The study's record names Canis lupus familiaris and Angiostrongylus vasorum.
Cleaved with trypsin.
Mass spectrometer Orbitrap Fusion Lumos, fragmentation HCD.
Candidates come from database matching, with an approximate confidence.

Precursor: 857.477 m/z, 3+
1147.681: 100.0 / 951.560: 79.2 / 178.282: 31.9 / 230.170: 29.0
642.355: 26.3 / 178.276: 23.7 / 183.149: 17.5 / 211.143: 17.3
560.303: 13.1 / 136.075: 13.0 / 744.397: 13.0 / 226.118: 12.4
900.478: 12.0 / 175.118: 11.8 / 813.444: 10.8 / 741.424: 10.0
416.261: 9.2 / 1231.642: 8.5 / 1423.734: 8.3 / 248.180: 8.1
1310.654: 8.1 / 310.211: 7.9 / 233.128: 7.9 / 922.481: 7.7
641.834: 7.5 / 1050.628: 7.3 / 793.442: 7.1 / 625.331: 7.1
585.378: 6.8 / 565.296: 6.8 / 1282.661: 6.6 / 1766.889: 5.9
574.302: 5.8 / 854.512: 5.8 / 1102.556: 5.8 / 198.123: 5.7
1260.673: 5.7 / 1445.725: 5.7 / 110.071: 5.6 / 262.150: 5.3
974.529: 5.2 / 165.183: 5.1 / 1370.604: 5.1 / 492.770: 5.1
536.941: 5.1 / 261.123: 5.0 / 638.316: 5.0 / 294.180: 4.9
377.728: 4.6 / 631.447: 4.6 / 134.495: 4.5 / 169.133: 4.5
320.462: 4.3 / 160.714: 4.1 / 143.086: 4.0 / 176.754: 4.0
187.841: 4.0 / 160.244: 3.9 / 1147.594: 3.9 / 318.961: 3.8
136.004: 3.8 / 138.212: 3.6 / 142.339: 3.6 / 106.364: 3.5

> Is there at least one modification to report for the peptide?
Yes, the peptide has a TMT 6/10/11-plex tag on K6.

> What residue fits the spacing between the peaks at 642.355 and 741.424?
Peak-to-peak difference 99.069; matches valine (V), residue mass 99.068.

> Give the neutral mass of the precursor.
It comes to 2569.409 Da, via (m/z − 1.00728) × 3.

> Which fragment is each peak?
y1 +R (175.118) | y3 +LQ (416.261) | y5 +PE (642.355) | y6 +V (741.424) | y7 +I (854.512) | y8 +P (951.560) | y9 +V (1050.628) | y10 +P (1147.681) | b2 +YP (261.123) | b8 (1147.594) | b8^2+ (574.302) | b9 +Y (1310.654) | b10 +I (1423.734) | y5-NH3 (625.331) | b8-H2O^2+ (565.296) | a2 (233.128) | a9 (1282.661) | int IP-CO (183.149) | int PQ-CO (198.123) | int IP (211.143) | int PQ (226.118) | int PVP (294.180) | int IPV (310.211) | Y immonium (136.075) | whole tag (230.170)

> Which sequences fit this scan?
YPQENK[TMT6plex]GTYIPVPIVPELQR
Confidence: confident
Other candidates: none

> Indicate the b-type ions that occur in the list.
b2, b8, b9 and b10.

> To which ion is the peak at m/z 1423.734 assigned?
m/z 1423.734 is due to b10, that is, the first 10 residues (YPQENKGTYI), charge 1+.

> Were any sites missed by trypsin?
1, on the C-terminal side of K6.